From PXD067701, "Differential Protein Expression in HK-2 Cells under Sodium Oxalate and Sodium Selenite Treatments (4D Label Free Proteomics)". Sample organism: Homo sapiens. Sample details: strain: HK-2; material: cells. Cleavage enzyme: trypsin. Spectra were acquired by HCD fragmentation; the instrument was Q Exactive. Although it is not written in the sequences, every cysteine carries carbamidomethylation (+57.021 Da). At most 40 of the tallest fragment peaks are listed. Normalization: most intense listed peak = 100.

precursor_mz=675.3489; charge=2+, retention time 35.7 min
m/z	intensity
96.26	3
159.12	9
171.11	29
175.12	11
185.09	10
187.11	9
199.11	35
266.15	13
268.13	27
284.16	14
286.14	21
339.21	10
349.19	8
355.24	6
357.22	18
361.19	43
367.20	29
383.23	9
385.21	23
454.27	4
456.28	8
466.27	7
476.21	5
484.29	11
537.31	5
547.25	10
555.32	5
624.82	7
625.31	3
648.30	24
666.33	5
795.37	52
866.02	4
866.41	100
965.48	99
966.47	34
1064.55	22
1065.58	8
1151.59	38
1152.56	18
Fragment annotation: 175.12 is y_1 | 361.19 is y_3 | 476.21 is y_4 | 547.25 is y_5 | 648.30 is y_6 | 795.37 is y_7 | 866.41 is y_8 | 965.48 is y_9 | 1064.55 is y_10 | 1151.59 is y_11 | 624.82 is y_12^2 | 199.11 is b_2 | 286.14 is b_3 | 385.21 is b_4 | 484.29 is b_5 | 555.32 is b_6 | 268.13 is b_3-H2O | 367.20 is b_4-H2O | 466.27 is b_5-H2O | 537.31 is b_6-H2O | 171.11 is a_2 | 357.22 is a_4 | 666.33 is precursor-H2O^2 | 159.12 is internal SV-CO | 185.09 is internal PS | 187.11 is internal SV | 266.15 is internal PSV-H2O | 284.16 is internal PSV | 383.23 is internal PSVV
Candidates, best first: {"TPSVVAFTADGER": "confident"}
Mods: none
Formula: C58H92N16O21
Error: +15.5 ppm
Intensity explained: 87%
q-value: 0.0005
Protein match: Stress-70 protein, mitochondrial (HSPA9, P38646)
Residues: 87-99
Protein's organism: Homo sapiens
Neutral mass: 1348.683 Da
Specificity: one end was not made by the enzyme